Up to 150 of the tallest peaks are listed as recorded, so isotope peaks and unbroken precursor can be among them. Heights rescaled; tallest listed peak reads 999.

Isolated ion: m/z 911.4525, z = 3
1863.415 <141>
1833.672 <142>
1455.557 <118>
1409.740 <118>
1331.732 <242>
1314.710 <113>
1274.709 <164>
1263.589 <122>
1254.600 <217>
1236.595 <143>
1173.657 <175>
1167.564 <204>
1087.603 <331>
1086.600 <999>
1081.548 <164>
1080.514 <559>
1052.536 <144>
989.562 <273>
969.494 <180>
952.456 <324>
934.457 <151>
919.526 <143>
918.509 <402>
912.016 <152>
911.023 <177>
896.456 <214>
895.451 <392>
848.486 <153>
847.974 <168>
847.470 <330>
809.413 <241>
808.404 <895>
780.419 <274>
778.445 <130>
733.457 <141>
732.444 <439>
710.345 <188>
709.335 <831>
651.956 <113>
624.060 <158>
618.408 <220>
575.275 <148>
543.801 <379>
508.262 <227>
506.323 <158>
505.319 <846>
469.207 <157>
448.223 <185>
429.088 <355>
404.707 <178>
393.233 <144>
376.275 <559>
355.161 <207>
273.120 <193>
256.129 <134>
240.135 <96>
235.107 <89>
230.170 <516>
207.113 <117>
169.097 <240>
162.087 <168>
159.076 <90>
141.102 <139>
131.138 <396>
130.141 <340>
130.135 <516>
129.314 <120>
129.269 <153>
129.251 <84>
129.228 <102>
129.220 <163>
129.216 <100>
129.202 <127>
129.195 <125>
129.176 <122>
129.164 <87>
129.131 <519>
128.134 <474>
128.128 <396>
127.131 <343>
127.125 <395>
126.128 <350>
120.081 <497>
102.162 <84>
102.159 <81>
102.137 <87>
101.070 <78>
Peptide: [TMT6plex]-YDSNVSGQSSFGTSPAADNIEK[TMT6plex] - 99%
Theoretical neutral mass: 2731.3343 Da
Precursor error: +0.5 ppm
Backbone bonds with an ion: 14 of 21
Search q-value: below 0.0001
Protein: OCIA domain-containing protein 1 (Ociad1, Q5XIG4)
Observed mass: 2731.336 Da
Residues whose order the peaks leave open: S3-N4, S6-G7, S10-S14, P15-A16
Annotation:
101.070 immonium Q
120.081 immonium F
126.128 reporter
127.125 reporter
127.131 reporter
128.128 reporter
128.134 reporter
129.131 reporter
130.135 reporter
130.141 reporter
131.138 reporter
141.102 int PA-CO
159.076 int GT
169.097 int PA
207.113 int SF-CO
230.170 cleaved tag
235.107 int SF
240.135 int PAA
256.129 int SPA
273.120 int SGQ
355.161 int PAAD
376.275 y1
393.233 b1
469.207 int PAADN
505.319 y2
506.323 y2 isotope
508.262 b2
543.801 y8++
618.408 y3
709.335 b4
710.345 b4 isotope
732.444 y4
808.404 b5
809.413 b5 isotope
847.470 y5
918.509 y6
934.457 b7-H2O
952.456 b7
1080.514 b8
1086.600 y8
1087.603 y8 isotope
1167.564 b9

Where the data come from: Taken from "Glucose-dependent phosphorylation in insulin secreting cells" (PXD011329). The sample derives from Rattus norvegicus. The study asks how glucose stimulation changes protein phosphorylation and kinase activity over time in insulin-secreting rat beta-cells. INS-1E cells were exposed to high glucose (16.7 mM) or kept at low glucose (2.5 mM) for 5, 30 and 60 min. Samples were TMT10plex-multiplexed, so each run holds several conditions, and both phospho-enriched and non-enriched fractions were analysed. Conditions of this sample: strain: INS-1E; material: cell lysate; medium: Krebs-Ringer bicarbonate HEPES buffer; multiplexed conditions: high glucose 16.7 mM and low glucose 2.5 mM at 5, 30 and 60 min. For digestion, trypsin was used. Acquisition instrument: LTQ Orbitrap Elite.